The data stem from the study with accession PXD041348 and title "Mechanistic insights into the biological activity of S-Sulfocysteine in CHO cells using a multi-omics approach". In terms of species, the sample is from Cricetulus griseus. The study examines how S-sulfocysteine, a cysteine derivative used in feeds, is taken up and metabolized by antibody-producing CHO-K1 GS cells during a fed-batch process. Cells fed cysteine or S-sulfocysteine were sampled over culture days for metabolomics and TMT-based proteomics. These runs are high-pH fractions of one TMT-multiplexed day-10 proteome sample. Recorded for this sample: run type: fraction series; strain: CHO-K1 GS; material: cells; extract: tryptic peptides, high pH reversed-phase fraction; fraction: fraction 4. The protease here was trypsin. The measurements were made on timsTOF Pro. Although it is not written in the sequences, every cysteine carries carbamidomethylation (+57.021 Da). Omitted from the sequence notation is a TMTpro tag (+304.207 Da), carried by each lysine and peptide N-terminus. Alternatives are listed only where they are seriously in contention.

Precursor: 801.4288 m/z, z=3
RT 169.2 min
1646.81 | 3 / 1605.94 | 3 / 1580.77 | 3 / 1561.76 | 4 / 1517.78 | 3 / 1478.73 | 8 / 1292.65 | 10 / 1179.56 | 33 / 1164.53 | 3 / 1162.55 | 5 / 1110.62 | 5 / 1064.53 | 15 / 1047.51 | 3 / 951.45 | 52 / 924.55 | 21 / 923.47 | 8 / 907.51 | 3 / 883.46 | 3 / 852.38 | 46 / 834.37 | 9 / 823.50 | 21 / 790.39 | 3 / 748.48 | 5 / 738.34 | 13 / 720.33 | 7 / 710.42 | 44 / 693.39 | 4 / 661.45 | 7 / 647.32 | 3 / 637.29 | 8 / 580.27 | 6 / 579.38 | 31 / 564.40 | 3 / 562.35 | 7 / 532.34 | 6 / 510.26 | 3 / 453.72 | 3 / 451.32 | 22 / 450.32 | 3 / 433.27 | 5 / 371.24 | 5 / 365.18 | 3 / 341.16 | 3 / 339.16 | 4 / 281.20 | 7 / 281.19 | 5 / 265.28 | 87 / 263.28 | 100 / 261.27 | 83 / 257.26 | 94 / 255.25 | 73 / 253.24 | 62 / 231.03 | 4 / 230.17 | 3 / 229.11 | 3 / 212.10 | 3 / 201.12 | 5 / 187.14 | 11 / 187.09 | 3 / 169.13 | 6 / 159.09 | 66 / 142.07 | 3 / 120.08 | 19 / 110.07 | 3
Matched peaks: 451.32 -> y1 | 579.38 -> y2 | 710.42 -> y3 | 823.50 -> y4 | 924.55 -> y5 | 1110.62 -> y6 | 580.27 -> b2 | 637.29 -> b3 | 738.34 -> b4 | 852.38 -> b5 | 951.45 -> b6 | 1064.53 -> b7 | 1179.56 -> b8 | 1292.65 -> b9 | 1478.73 -> b10 | 562.35 -> y2-NH3 | 693.39 -> y3-NH3 | 907.51 -> y5-NH3 | 720.33 -> b4-H2O | 834.37 -> b5-H2O | 1047.51 -> b7-NH3 | 1561.76 -> b11-H2O | 159.09 -> W immonium
Peptide: DCGTNVLDLWTLMQK
Match confidence: confident
Calculated mass: 2401.2631 Da; Mass error: +0.6 ppm; Intensity explained: 40%; Cleavages seen: 13 of 14; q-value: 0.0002; Measured neutral mass: 2401.265 Da